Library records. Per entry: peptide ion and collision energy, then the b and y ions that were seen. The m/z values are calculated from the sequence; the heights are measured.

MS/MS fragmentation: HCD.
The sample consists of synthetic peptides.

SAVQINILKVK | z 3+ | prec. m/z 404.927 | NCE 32
* 159.08|1.00 b2
* 487.36|0.83 y4
* 714.49|0.70 y6
* 147.11|0.65 y1
* 827.57|0.58 y7
* 246.18|0.52 y2
* 374.28|0.50 y3
* 600.44|0.30 y5
* 258.14|0.25 b3
* 386.20|0.15 b4
* 414.29|0.10 y7^2+
* 955.63|0.10 y8
* 357.75|0.08 y6^2+
* 478.32|0.08 y8^2+
* 499.29|0.05 b5
* 527.85|0.05 y9^2+

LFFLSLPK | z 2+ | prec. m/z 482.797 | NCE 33
* 244.17|1.00 y2
* 704.43|0.39 y6
* 261.16|0.38 b2
* 444.28|0.21 y4
* 557.37|0.17 y5
* 357.25|0.08 y3
* 147.11|0.07 y1
* 408.23|0.05 b3
* 851.50|0.05 y7
* 608.34|0.01 b5

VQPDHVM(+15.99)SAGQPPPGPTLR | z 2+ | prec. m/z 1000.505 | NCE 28
* 886.94|1.00 y17^2+
* 834.48|0.80 y8
* 1166.53|0.31 b11
* 780.90|0.15 y15^2+
* 676.34|0.10 b6
* 1019.56|0.10 y10
* 737.43|0.09 y7
* 1177.63|0.08 y12
* 1324.67|0.08 y13
* 228.13|0.06 b2
* 577.27|0.06 b5
* 640.38|0.06 y6
* 175.12|0.04 y1
* 950.97|0.04 y18^2+
* 962.54|0.04 y9
* 981.45|0.04 b9
* 1090.60|0.04 y11
* 486.30|0.03 y4
* 823.38|0.03 b7
* 910.41|0.03 b8
* 1263.58|0.03 b12
* 1423.74|0.03 y14
* 1038.47|0.01 b10